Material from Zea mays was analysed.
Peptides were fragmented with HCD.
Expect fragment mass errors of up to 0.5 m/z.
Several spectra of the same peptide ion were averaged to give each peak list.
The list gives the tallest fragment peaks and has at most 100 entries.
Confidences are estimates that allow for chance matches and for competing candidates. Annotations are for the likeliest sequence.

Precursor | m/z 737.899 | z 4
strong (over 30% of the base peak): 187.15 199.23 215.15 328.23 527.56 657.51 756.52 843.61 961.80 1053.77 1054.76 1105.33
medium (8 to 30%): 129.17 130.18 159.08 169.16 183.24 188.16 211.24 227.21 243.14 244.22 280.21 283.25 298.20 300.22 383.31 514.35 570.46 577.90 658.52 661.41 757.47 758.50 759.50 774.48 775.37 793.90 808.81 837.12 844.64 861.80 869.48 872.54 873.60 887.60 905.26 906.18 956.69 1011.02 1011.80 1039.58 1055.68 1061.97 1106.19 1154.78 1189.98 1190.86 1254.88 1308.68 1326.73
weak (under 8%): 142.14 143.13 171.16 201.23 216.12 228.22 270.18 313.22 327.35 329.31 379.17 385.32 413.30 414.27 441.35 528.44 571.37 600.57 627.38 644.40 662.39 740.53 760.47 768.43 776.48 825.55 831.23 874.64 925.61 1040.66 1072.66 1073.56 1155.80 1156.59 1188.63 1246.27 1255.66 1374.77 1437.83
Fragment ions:
244.22: y2 +PK
570.46: y5 +GLR
657.51: y6 +S
756.52: y7 +V
843.61: y8 +S
956.69: y9 +L
1053.77: y10 +P
527.56: y10(2+)
1154.78: y11 +T
577.90: y11(2+)
861.80: y15(2+)
905.26: y16(2+) +S
961.80: y17(2+) +I
1011.02: y18(2+) +V
1061.97: y19(2+) +T
1105.33: y20(2+) +S
1254.88: y23(2+) +EGL
837.12: y23(3+)
215.15: b2 +DV
328.23: b3 +I
441.35: b4 +L
627.38: b6 +EG
129.17: y1-18
130.18: y1-17
227.21: y2-17
383.31: y3-17
825.55: y8-18
187.15: a2
300.22: a3
159.08: W immonium
571.37: y5+i
658.52: y6+i
757.47: y7+i
844.64: y8+i
1054.76: y10+i
1155.80: y11+i
Match: DVILEGLSTVISHDEWTPLSVSGLRPK, 99%
Modified residues: none
Elemental formula: C132H214N34O42
Calculated monoisotopic mass: 2947.5655 Da